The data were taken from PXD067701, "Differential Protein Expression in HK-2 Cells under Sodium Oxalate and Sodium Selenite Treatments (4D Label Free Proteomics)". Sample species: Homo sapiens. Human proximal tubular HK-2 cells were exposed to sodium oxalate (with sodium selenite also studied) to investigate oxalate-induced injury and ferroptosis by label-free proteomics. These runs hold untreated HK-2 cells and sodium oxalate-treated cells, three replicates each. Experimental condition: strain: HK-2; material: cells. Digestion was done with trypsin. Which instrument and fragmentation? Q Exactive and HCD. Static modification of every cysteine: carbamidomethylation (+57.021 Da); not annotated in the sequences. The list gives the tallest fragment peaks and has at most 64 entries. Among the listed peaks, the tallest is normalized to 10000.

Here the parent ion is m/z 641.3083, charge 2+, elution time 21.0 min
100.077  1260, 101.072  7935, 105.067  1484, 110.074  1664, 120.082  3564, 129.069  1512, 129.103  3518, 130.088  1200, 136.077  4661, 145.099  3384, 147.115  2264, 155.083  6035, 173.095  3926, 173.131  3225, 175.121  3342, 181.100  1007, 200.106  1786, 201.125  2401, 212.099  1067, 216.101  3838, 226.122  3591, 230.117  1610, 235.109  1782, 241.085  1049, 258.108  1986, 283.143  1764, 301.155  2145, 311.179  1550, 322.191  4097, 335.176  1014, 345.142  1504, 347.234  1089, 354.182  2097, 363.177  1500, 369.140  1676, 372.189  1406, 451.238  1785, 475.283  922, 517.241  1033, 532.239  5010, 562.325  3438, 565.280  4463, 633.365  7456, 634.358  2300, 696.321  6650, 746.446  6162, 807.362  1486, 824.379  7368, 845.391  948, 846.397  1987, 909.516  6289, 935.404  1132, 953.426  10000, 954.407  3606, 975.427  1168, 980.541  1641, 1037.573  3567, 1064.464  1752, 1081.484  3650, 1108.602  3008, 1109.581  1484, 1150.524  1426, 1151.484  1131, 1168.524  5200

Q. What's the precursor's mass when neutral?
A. A neutral mass of 1280.602 Da follows from (m/z − 1.00728) × 2.

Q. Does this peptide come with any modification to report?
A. No.

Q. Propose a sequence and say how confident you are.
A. ISQEQMNEFR
Confidence: confident, 99%

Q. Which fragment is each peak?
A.
ion	m/z
Imm-Q	101.072
Imm-F	120.082
a2	173.131
y1	175.121
b2	201.125
b3-H2O	311.179
y2	322.191
int SQE	345.142
y3	451.238
y8-H2O++	532.239
y4	565.280
y5	696.321
y6-NH3	807.362
y6	824.379
y7	953.426
y8-NH3	1064.464
y8	1081.484
y9-NH3	1151.484
y9	1168.524